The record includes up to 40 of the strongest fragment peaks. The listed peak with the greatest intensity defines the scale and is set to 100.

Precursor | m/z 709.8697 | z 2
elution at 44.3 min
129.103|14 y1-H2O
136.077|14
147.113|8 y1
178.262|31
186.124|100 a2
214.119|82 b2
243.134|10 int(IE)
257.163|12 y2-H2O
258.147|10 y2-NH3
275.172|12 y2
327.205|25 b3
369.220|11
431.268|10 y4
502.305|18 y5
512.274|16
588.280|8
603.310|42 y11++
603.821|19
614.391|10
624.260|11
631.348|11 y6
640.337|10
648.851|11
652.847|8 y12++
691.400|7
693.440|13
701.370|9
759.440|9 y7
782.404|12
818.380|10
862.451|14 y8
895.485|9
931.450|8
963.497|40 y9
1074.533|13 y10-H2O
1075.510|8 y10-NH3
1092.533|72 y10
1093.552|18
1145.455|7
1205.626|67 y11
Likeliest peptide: NVIETCKEAGVQK [very high]
Modifications: none; Elemental formula: C59H103N17O21S; Share of listed intensity explained: 71%; Cleavages seen: 11 of 12; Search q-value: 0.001; Species: Homo sapiens; Measured neutral mass: 1417.725 Da; Residues the ladder does not order: G10-V11

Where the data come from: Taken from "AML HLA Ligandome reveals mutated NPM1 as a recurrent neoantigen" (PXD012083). Sample origin: Homo sapiens. No protease was used to prepare these peptides. Fragmentation used: HCD.